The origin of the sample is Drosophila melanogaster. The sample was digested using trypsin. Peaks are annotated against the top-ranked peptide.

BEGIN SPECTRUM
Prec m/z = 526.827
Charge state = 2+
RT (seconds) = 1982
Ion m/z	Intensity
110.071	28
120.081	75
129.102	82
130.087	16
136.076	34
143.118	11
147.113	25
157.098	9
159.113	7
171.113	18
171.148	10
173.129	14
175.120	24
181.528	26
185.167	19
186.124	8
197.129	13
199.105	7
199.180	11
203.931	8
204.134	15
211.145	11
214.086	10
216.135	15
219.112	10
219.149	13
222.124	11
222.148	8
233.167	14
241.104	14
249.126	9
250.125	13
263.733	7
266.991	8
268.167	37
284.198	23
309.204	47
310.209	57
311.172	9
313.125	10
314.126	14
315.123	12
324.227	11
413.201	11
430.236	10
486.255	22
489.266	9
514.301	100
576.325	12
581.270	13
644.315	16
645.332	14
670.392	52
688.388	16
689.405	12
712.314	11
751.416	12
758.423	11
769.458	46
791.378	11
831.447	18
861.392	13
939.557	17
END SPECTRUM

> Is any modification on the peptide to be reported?
Modifications to report: none.

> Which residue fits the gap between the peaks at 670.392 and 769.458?
gap=99.066; residue=valine (V); residue mass=99.068

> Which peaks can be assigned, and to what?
[(129.102, "y1-H2O"), (130.087, "y1-NH3"), (143.118, "a2"), (147.113, "y1"), (171.113, "b2"), (186.124, "y2-H2O"), (204.134, "y2"), (284.198, "b3"), (311.172, "int(VPN)"), (514.301, "y5"), (670.392, "y7"), (769.458, "y8"), (939.557, "y10")]

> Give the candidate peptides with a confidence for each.
IGIVGVPNVGK
Reliability: 99%
Lower-ranked matches: none close